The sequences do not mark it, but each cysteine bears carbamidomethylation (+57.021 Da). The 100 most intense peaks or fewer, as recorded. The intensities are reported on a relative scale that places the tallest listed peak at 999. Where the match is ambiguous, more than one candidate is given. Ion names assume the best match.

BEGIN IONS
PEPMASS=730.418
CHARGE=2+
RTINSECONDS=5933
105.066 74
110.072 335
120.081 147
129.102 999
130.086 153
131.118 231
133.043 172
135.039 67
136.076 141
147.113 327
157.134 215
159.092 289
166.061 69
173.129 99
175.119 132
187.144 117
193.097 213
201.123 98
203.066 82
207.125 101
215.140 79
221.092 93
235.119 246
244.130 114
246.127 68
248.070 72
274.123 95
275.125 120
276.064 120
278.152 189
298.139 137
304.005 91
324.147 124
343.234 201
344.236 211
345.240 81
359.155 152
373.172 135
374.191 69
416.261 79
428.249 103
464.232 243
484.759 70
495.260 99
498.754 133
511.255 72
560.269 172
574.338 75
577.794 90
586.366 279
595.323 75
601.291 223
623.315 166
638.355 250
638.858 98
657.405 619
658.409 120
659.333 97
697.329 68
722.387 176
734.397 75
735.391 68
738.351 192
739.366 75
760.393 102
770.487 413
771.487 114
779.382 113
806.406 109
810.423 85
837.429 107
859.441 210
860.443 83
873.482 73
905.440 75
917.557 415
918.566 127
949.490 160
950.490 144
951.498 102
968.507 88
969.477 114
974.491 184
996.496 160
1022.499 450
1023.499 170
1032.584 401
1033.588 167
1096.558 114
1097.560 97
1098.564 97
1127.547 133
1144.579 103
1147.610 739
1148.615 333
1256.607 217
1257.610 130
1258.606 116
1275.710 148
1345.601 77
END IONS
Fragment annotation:
- imm. F, 120.081
- a2, 157.134
- y1, 175.119
- KDD internal, 359.155
- y3, 416.261
- b4, 428.249
- y5, 586.366
- y11++, 638.355
- y11++ 13C, 638.858
- y6, 657.405
- y6 13C, 658.409
- y7, 770.487
- y7 13C, 771.487
- y8, 917.557
- y8 13C, 918.566
- y9, 1032.584
- y9 13C, 1033.588
- y10, 1147.610
- y10 13C, 1148.615
- y11, 1275.710
Top candidate: ALKDDFIAGIQLR
Probability: 0.99
Formula: C66H110N18O19; Calculated monoisotopic mass: 1458.8195 Da; Backbone bonds with an ion: 9 of 12; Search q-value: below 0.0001; Observed mass: 1458.821 Da; Order not fixed by the main ion series: A1-L2, G9-I10, Q11-L12

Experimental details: The sample material stems from Helicobacter cinaedi CCUG 18818 = ATCC BAA-847. Sample details: strain: ATCC BAA-847. Peptides were generated by digestion with trypsin. Instrument = Q Exactive HF.